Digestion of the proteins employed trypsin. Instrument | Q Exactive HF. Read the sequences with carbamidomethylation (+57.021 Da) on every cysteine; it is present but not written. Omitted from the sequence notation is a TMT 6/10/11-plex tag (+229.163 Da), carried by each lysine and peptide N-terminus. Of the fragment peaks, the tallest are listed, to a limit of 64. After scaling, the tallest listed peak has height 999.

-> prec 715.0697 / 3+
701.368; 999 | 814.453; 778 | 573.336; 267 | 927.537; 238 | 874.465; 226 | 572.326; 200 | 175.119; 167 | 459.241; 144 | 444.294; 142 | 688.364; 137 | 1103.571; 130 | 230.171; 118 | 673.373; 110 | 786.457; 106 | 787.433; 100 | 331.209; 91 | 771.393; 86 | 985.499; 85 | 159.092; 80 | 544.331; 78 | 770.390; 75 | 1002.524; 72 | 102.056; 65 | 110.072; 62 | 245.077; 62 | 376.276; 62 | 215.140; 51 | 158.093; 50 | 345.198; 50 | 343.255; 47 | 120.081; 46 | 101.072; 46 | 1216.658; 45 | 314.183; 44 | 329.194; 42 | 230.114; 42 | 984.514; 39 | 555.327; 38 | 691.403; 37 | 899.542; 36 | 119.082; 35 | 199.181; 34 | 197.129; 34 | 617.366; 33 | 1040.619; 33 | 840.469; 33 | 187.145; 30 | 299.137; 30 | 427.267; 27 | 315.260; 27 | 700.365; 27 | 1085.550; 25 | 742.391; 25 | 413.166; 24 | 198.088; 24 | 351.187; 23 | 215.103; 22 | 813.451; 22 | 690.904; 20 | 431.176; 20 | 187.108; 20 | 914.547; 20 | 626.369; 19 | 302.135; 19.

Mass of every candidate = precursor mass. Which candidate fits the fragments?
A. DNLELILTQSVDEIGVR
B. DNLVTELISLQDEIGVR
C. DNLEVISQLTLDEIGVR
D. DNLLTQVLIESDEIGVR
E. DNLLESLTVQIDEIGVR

A = DNLELILTQSVDEIGVR. Matched b and y ion counts: 17 for A, 8 for B, 9 for C, 9 for D and 9 for E.

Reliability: 99%
Annotated peaks:
b4: 701.368
b5: 814.453
y5: 573.336
b6: 927.537
y8: 874.465
b3: 572.326
y1: 175.119
b2: 459.241
y4: 444.294
y6: 688.364
y10: 1103.571
whole tag: 230.171
a4: 673.373
a5: 786.457
y7: 787.433
y3: 331.209
y9-17: 985.499
a3: 544.331
y9: 1002.524
imm. E: 102.056
DE internal: 245.077
LT internal: 215.140
y1-17: 158.093
b1: 345.198
imm. Q: 101.072
y11: 1216.658
y3-17: 314.183
TQ internal: 230.114
y9-18: 984.514
y5-18: 555.327
a6: 899.542
LT-18 internal: 197.129
b7: 1040.619
LT-28 internal: 187.145
y4-17: 427.267
VD internal: 215.103
SVDE internal: 431.176
SV internal: 187.108
SVD internal: 302.135